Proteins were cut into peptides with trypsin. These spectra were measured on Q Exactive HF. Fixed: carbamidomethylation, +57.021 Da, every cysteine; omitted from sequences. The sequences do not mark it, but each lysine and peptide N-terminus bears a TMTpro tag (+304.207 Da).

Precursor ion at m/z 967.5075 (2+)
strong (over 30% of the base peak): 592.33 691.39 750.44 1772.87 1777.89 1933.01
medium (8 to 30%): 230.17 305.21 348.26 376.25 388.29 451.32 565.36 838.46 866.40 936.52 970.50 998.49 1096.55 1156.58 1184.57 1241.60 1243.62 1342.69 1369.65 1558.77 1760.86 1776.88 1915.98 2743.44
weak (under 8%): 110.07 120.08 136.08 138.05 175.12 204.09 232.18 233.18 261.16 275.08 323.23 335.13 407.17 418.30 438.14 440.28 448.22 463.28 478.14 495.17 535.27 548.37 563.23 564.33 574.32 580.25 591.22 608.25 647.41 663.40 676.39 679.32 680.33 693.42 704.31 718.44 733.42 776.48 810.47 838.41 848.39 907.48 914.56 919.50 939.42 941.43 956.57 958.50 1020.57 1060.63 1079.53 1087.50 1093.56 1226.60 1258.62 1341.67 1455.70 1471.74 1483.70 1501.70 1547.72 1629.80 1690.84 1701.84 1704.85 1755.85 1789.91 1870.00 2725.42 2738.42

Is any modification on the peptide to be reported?
No.

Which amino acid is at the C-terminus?
K = lysine.

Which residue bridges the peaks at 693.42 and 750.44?
With a residue mass of 57.02, glycine (G) matches the gap of 57.02.

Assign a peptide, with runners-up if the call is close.
ASEVFCWGQNK (prob. 99%)

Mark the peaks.
y4+ = 750.44 | b3+ = 592.33 | b4+ = 691.39 | b6+ = 998.49 | b5+ = 838.46 | y6+ = 1096.55 | y5+ = 936.52 | y7+ = 1243.62 | b1+ = 376.25 | y1+ = 451.32 | y2+ = 565.36 | whole tag = 305.21 | b7+ = 1184.57 | a6+ = 970.50 | b9+ = 1369.65 | a7+ = 1156.58 | b8+ = 1241.60 | y10+ = 1558.77 | y8+ = 1342.69 | a1+ = 348.26 | y3+ = 693.42 | a4+ = 663.40 | b2+ = 463.28 | b10+ = 1483.70 | a3+ = 564.33 | a5+ = 810.47 | prec-H2O++ = 958.50 | y6-NH3+ = 1079.53 | imm. F = 120.08 | y4-NH3+ = 733.42 | y3-NH3+ = 676.39 | y9+ = 1471.74 | b3-H2O+ = 574.32 | y5-NH3+ = 919.50 | y7-NH3+ = 1226.60 | a10+ = 1455.70 | int(VFC) = 407.17

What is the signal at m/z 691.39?
m/z 691.39 = b4+; the first 4 residues (ASEV), charge 1+.